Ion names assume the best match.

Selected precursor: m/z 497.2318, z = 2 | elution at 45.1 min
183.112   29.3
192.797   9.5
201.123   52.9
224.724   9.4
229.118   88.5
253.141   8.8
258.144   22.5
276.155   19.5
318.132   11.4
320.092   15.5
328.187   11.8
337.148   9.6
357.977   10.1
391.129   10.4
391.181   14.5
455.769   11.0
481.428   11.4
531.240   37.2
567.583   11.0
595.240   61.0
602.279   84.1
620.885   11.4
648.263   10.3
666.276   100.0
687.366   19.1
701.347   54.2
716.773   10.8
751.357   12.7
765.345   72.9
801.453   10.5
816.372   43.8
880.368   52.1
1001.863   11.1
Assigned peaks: y2 +EK (276.155), y3 +D (391.181), y5 +GM(ox) (595.240), y6 +A (666.276), y7 +V (765.345), y8 +D (880.368), b2 +LD (229.118), b3 +V (328.187), y2-H2O (258.144), y5-CH4SO (531.240), y6-CH4SO (602.279), y6-H2O (648.263), y7-CH4SO (701.347), y8-CH4SO (816.372), a2 (201.123), internal GM(ox)D (320.092), internal AGM(ox)D (391.129)
Suggested sequence: LDVAGM(ox)DEK 0.99
Modifications: oxidation on M6; Intensity explained: 79%; Cleavages seen: 6 of 8; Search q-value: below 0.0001; Organism: Chlorobaculum tepidum; Neutral mass: 992.449 Da; Order taken from the database: G5-M6, E8-K9

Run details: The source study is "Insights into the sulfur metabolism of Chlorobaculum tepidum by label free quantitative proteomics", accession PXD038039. The sample is from Chlorobaculum tepidum TLS. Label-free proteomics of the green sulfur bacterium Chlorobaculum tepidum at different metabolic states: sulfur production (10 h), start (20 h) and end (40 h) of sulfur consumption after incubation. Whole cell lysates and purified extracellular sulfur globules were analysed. Peptides were generated by digestion with trypsin. Dissociation method: HCD.